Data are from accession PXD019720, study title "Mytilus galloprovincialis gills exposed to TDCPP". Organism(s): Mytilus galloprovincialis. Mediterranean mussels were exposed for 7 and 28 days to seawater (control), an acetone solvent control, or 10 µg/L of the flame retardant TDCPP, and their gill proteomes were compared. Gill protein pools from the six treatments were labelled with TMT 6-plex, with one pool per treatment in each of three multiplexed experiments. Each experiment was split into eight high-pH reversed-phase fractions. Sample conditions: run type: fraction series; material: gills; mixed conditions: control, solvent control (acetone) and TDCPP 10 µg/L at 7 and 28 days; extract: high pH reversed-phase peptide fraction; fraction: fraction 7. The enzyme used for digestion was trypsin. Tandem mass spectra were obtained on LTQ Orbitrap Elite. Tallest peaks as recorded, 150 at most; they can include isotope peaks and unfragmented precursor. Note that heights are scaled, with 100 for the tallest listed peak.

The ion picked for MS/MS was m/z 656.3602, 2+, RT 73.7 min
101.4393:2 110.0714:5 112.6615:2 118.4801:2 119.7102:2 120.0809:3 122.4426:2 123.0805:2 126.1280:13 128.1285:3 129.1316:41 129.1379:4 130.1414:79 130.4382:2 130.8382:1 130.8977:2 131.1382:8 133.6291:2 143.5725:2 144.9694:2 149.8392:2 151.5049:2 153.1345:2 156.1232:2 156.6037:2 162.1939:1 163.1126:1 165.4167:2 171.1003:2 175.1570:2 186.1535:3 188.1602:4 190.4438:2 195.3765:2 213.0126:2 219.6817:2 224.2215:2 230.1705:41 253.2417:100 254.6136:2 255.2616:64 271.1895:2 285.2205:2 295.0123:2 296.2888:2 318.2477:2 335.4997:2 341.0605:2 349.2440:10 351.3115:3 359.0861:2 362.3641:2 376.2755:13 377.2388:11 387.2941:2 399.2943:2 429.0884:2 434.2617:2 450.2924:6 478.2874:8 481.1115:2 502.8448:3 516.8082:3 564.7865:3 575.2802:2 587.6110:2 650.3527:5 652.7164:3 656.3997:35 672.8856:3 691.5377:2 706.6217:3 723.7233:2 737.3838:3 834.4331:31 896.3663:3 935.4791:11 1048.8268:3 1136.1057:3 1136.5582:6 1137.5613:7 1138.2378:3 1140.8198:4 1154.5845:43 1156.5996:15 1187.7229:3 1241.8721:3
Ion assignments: 376.2755 (y1) | 650.3527 (y3) | 737.3838 (y4) | 834.4331 (y5) | 935.4791 (y6) | 377.2388 (b1) | 478.2874 (b2) | 349.2440 (a1) | 450.2924 (a2) | 120.0809 (F immonium) | 230.1705 (cleaved tag) | 126.1280 (reporter) | 128.1285 (reporter) | 129.1316 (reporter) | 129.1379 (reporter) | 130.1414 (reporter) | 131.1382 (reporter)
Potential peptides:
1. [TMT6plex]-FTPSC[Carbamidomethyl]NK[TMT6plex]	good
PTMs: a TMT 6/10/11-plex tag on the N-terminus, carbamidomethylation on C5 and a TMT 6/10/11-plex tag on K7
Monoisotopic mass: 1310.7059 Da
Precursor neutral mass: 1310.706 Da